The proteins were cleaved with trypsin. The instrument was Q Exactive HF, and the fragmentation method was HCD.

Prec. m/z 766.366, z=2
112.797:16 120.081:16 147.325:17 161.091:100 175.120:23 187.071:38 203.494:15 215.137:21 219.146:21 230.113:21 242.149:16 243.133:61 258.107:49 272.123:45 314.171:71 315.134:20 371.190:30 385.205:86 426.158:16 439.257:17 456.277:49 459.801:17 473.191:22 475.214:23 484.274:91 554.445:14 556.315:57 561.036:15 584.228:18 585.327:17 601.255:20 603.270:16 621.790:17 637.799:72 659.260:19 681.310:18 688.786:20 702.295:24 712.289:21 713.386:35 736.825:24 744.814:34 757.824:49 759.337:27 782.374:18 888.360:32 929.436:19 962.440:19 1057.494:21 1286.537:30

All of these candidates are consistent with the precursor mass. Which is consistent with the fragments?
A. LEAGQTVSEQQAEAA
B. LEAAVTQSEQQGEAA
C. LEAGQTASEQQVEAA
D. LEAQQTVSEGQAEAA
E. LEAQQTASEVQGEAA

Answer: B
Matching the b and y ions to the spectrum gives 4 for A, 9 for B, 4 for C, 4 for D and 5 for E.

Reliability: 99%
Fragment ions: 161.091 y2, 484.274 b5, 385.205 b4, 314.171 b3, 243.133 b2, 456.277 a5, 258.107 internal GEA, 272.123 y3-18, 713.386 b7, 371.190 internal EAAV, 475.214 y5, 215.137 a2, 585.327 b6, 603.270 y6, 242.149 internal AAV